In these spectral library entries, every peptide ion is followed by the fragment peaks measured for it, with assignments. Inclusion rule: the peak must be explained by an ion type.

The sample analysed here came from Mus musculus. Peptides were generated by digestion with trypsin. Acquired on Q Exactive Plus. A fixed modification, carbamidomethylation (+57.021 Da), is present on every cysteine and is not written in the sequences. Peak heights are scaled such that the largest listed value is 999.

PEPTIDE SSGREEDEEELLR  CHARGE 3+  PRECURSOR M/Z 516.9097
147.077	65	a2
158.092	83	y1-NH3
175.072	53	b2
175.119	999	y1
288.203	105	y2
386.204	63	y6-NH3 2+
401.288	93	y3
530.331	143	y4
659.370	104	y5
761.318	70	b7
890.337	51	b8
Assignment confidence: 99%